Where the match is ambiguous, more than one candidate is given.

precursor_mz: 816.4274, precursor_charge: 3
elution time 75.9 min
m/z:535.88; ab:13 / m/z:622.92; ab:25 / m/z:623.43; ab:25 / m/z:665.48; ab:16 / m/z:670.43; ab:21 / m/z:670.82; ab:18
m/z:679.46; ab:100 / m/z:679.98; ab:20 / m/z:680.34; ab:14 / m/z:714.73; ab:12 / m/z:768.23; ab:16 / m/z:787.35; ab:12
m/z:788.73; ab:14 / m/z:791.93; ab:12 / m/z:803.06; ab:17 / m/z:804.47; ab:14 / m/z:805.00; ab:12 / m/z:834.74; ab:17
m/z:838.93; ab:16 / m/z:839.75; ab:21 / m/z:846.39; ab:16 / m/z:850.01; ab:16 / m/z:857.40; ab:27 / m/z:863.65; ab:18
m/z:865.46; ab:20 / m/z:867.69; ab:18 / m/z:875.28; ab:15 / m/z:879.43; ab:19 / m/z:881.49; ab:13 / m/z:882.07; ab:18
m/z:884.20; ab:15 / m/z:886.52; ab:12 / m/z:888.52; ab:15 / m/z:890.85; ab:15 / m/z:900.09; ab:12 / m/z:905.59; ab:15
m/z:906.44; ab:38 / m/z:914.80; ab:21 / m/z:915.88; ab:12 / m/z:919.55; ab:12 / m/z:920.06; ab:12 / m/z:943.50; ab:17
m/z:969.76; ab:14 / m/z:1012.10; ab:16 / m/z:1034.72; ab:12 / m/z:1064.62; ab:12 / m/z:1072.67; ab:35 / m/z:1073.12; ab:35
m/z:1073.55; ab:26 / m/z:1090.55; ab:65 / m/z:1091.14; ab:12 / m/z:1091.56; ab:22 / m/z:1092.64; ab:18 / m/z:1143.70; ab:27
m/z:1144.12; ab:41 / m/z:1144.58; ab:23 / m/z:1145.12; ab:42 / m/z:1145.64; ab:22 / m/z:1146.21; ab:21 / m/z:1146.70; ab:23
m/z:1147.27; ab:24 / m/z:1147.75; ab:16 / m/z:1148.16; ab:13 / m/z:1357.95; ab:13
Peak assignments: 906.44 [y(7)] | 1090.55 [y(9)] | 535.88 [b(3)++] | 622.92 [b(5)++] | 1357.95 [b(6)] | 679.46 [b(6)++] | 1072.67 [b(13)++]
Putative peptide: (tmtpro)-K(tmtpro)FWSSLPSNVC(cam)NDER
Assignment confidence: 0.95
Not ruled out: none
Monoisotopic mass: 2446.2560 Da; Mass error: +1.8 ppm; Bonds covered: 5 of 14; Protein: Glypican-4 (GPC4, G7NRL5); Precursor neutral mass: 2446.260 Da

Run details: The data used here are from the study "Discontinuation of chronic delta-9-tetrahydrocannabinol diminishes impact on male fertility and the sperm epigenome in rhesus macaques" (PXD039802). The sample is from Macaca mulatta. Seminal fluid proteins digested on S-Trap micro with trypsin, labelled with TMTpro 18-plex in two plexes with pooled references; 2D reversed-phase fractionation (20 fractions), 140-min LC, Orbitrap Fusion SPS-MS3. Experimental condition: run type: fraction series; material: seminal fluid; mixed conditions: pre-THC, moderate THC, heavy THC and post-discontinuation samples plus pooled reference. The proteins had been digested by trypsin. Instrument = Orbitrap Fusion. The fragment scans are low resolution (about ±0.5 m/z).